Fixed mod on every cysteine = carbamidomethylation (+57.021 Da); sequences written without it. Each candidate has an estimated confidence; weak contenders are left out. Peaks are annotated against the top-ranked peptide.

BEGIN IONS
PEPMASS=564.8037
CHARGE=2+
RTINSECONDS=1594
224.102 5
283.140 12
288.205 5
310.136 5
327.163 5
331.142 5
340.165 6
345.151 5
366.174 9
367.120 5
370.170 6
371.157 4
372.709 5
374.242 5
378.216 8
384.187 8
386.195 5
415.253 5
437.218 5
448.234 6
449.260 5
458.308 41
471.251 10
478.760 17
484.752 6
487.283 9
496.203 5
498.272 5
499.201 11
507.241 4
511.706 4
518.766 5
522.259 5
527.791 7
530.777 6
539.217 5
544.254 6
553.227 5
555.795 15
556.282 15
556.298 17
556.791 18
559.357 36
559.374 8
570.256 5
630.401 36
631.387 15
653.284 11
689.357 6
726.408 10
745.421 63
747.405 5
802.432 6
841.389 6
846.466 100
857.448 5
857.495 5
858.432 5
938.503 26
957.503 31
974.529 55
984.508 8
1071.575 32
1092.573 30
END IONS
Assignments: {"y_2": 288.205, "y_4": 458.308, "y_5": 559.357, "y_6": 630.401, "y_7": 745.421, "y_8": 846.466, "y_9": 974.529, "y_10": 1071.575, "b_3": 283.140, "b_4": 384.187, "b_6": 570.256, "y_9-17": 957.503, "y_9-18^2": 478.760, "b_4-18": 366.174, "b_6-17": 553.227, "b_7-18": 653.284, "prec-18^2": 555.795, "prec-17^2": 556.298}
Ranking:
- GPQTDATGLIR: confident, 99%
Theoretical neutral mass: 1127.5935 Da
Precursor mass error: -0.6 ppm
Explained intensity: 59%
Backbone bonds with an ion: 8 of 10
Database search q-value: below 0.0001
From protein: Metal-dependent hydrolase (CCNA_00695, A0A0H3C7L1)
Organism: Caulobacter vibrioides
Precursor neutral mass: 1127.593 Da

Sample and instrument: Origin (species): Caulobacter vibrioides NA1000. Sample details: strain: NA1000; material: whole cells. Digestion: trypsin. Mass spectrometer used: timsTOF Pro.